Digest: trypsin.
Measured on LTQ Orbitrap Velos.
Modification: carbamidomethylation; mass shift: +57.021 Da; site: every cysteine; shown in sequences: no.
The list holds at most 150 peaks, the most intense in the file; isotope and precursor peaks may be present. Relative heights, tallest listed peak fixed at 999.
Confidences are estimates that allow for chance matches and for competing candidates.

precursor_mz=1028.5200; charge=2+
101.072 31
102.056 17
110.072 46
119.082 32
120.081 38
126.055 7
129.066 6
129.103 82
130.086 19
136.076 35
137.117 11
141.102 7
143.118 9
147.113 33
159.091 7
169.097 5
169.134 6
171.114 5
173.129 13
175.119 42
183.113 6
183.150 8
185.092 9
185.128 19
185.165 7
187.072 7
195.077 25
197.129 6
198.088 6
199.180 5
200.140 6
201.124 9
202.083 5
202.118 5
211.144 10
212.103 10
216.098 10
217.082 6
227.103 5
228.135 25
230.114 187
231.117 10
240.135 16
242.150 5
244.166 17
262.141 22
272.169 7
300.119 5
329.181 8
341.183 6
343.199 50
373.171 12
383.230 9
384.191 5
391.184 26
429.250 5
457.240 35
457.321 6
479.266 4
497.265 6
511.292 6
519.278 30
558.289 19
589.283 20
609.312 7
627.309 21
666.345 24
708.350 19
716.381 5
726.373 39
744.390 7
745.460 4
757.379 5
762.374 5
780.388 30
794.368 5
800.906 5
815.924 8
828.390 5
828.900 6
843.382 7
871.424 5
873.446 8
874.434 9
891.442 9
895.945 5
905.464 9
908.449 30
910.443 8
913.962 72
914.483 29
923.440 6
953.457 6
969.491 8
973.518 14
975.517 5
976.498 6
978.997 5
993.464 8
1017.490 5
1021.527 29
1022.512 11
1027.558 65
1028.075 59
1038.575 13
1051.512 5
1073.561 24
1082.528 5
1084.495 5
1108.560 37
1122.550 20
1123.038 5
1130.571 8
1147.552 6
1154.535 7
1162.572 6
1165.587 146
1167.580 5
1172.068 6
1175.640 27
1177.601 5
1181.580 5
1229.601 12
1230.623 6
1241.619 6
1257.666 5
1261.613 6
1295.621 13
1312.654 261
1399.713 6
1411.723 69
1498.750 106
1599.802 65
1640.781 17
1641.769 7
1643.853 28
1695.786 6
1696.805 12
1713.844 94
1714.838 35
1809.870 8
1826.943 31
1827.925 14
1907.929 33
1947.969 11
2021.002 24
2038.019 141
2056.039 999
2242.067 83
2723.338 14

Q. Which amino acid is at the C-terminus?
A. Lysine, i.e. K.

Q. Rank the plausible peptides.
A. TQLNTSVFGSLQNFKEDK (almost certain, 99%)

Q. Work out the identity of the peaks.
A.
- Q immonium, 101.072
- E immonium, 102.056
- F immonium, 120.081
- y1-H2O+, 129.103
- y1-NH3+, 130.086
- y1+, 147.113
- SL-CO internal, 173.129
- SL-H2O internal, 183.113
- NT-H2O internal, 198.088
- LN-CO internal, 200.140
- SL internal, 201.124
- a2+, 202.118
- b2-H2O+, 212.103
- NT internal, 216.098
- LN internal, 228.135
- b2+, 230.114
- b2+ 13C, 231.117
- QL internal, 242.150
- y2+, 262.141
- LNT internal, 329.181
- b3+, 343.199
- y3-H2O+, 373.171
- y3+, 391.184
- b4+, 457.240
- y4+, 519.278
- b5+, 558.289
- b6-H2O+, 627.309
- y5+, 666.345
- b7-H2O+, 726.373
- b7+, 744.390
- y6-H2O+, 762.374
- y6+, 780.388
- b8-H2O+, 873.446
- b8-NH3+, 874.434
- y16-NH3++, 905.464
- y7+, 908.449
- y16++, 913.962
- y17-NH3++, 969.491
- b10-H2O+, 1017.490
- y8+, 1021.527
- y9+, 1108.560
- y10+, 1165.587
- y11-NH3+, 1295.621
- y11+, 1312.654
- y12+, 1411.723
- y13+, 1498.750
- y14+, 1599.802
- y15-NH3+, 1696.805
- y15+, 1713.844
- y15+ 13C, 1714.838
- y16+, 1826.943
- p+, 2056.039

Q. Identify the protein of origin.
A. Lysine-specific demethylase PHF2 (PHF2, A0A8V1AHB5), residues 688 to 705.

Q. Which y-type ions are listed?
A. y1, y2, y3, y4, y5, y6, y7, y8, y9, y10, y11, y12, y13, y14, y15 and y16.